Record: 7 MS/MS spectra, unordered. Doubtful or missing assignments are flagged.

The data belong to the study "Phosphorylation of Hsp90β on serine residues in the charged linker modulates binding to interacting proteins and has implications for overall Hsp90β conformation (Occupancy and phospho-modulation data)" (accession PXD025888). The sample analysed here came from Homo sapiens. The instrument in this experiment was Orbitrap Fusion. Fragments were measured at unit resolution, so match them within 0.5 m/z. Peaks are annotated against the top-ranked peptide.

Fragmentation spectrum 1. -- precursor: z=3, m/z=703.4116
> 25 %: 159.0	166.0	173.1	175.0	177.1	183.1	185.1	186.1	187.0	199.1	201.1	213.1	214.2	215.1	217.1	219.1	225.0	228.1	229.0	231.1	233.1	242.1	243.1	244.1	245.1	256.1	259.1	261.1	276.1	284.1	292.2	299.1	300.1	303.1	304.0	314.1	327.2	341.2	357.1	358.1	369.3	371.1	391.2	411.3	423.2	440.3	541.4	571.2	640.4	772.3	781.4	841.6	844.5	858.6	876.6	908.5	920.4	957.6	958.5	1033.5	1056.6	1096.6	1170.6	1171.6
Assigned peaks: nothing assigned
Candidate peptides: no reliable match

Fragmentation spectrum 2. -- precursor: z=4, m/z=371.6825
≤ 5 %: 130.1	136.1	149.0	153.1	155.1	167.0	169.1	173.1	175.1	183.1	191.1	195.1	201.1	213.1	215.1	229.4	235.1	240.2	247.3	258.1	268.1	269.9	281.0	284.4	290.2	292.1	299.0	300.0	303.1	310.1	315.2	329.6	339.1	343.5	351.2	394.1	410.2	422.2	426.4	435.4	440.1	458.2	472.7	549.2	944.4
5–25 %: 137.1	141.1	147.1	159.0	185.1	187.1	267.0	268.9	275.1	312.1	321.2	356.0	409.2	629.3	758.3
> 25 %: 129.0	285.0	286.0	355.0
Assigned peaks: nothing assigned
Candidate peptides: no peptide assigned

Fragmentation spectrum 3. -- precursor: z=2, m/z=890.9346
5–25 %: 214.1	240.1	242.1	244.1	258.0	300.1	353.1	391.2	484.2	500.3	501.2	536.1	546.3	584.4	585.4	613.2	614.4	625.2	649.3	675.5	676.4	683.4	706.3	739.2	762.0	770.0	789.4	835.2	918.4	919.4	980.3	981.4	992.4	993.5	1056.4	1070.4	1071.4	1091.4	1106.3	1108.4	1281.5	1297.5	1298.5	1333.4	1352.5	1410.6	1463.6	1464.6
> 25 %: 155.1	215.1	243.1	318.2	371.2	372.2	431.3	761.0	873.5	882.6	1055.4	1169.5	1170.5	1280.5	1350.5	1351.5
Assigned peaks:
y1: 155.1
y2: 318.2
y3: 431.3
y4: 546.3
y6: 789.4
y7: 918.4
y8: 1055.4
y9: 1169.5
y10: 1297.5
y10 2+: 649.3
y11: 1410.6
y12 2+: 770.0
b2: 243.1
b3: 371.2
b4: 484.2
b8: 992.4
b9: 1106.3
b11: 1350.5
b12: 1463.6
y2-H2O: 300.1
y10-NH3: 1280.5
y12-H2O 2+: 761.0
b3-H2O: 353.1
b11-NH3: 1333.4
a2: 215.1
a5: 584.4
y7 iso1: 919.4
y8 iso1: 1056.4
y9 iso1: 1170.5
y10-NH3 iso1: 1281.5
y10 iso1: 1298.5
b11 iso1: 1351.5
b12 iso1: 1464.6
Candidate peptides:
* IEQLQNHENEDIYK(+8.01) [99%]
Protein: Importin subunit alpha-3 (KPNA4, O00629); Organism: Homo sapiens; Stretches of unproven order: I1-E2

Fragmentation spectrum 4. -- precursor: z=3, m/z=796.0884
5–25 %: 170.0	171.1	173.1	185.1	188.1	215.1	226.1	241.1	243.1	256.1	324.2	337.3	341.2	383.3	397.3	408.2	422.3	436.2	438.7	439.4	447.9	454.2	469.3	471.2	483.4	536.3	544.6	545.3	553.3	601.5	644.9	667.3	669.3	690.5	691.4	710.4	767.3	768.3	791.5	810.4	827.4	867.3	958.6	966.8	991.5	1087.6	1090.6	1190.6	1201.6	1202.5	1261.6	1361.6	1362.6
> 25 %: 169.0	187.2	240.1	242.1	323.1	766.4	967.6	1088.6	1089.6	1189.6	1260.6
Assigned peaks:
y2: 226.1
y3: 323.1
y4: 422.3
y5: 553.3
y6: 690.5
y7: 791.5
y9: 991.5
y10: 1088.6
y11: 1189.6
y12: 1260.6
y13: 1361.6
b2: 215.1
b4: 383.3
b5: 454.2
b9: 810.4
y5-NH3: 536.3
b5-H2O: 436.2
a2: 187.2
y10 iso1: 1089.6
y11 iso1: 1190.6
y12 iso1: 1261.6
y13 iso1: 1362.6
Candidate peptides:
* TLPAAPASTNTTATPSLTHMVPAK(+8.01) [99%]
Protein: Phosphatase and actin regulator 4 (PHACTR4, Q8IZ21); Organism: Homo sapiens; Stretches of unproven order: T1-L2, P3-A4, P6-T9, N10-T11, S16-L17, A23-K24

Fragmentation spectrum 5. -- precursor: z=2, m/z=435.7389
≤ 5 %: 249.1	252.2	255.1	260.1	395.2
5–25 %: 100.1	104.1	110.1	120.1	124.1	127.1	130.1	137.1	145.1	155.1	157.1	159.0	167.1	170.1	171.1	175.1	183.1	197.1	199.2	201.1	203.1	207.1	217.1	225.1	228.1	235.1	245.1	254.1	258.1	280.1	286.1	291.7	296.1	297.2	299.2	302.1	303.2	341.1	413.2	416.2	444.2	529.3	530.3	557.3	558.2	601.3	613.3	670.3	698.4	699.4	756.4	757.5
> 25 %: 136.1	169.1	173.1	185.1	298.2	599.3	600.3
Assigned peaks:
y1: 185.1
y2: 298.2
y3: 413.2
y4: 599.3
y5: 698.4
b2: 173.1
y1-H2O: 167.1
y2-H2O: 280.1
y3-H2O: 395.2
b2-H2O: 155.1
b3-H2O: 254.1
a2: 145.1
W immonium: 159.0
y5 iso1: 699.4
Candidate peptides:
* ATVWDLR(+10.01) [99%]
Protein: Protein transport protein Sec31A (SEC31A, O94979); Organism: Homo sapiens; Stretches of unproven order: A1-T2

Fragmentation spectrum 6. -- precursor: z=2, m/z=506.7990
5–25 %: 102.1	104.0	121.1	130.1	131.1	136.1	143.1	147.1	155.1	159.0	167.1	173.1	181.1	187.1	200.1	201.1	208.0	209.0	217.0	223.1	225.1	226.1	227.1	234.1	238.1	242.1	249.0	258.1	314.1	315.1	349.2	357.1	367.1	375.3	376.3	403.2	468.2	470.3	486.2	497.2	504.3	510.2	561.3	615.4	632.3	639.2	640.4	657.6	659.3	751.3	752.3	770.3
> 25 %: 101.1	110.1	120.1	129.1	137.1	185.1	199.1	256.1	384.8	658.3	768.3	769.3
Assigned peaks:
y1: 155.1
y2: 256.1
y3: 403.2
y4: 504.3
y5: 561.3
y6: 658.3
b2: 227.1
y1-H2O: 137.1
y2-H2O: 238.1
y4-H2O: 486.2
y7-H2O: 768.3
y7-NH3: 769.3
y7-H2O 2+: 384.8
b2-H2O: 209.0
a2: 199.1
F immonium: 120.1
y6 iso1: 659.3
y7-NH3 iso1: 770.3
Candidate peptides:
* LIQPGTFTK(+8.01) [99%]
Protein: Shugoshin 1 (SGO1, Q5FBB7); Organism: Homo sapiens; Stretches of unproven order: none

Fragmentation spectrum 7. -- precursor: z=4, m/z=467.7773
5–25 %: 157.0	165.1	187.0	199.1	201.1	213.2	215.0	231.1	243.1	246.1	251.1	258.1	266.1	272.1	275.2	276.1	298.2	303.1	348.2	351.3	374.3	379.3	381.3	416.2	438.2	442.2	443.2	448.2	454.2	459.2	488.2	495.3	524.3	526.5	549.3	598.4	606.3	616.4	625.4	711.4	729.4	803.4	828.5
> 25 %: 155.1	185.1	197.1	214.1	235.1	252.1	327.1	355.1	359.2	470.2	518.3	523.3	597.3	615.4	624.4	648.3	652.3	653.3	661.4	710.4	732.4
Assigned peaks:
y1: 155.1
y3: 381.3
y4: 518.3
y5: 615.4
y6: 729.4
y7: 828.5
b2: 266.1
b3: 379.3
b5: 523.3
b6: 652.3
b6 2+: 327.1
y2-NH3: 251.1
y5-H2O: 597.3
a4: 438.2
a5: 495.3
b5 iso1: 524.3
y5 iso1: 616.4
b6 iso1: 653.3
Candidate peptides:
* R(+10.01)VLSGEFQIVNPHLLK(+8.01) [99%]
Protein: Ribonucleoside-diphosphate reductase large subunit (RRM1, P23921); Organism: Homo sapiens; Stretches of unproven order: R1-V2, S4-G5, F7-I9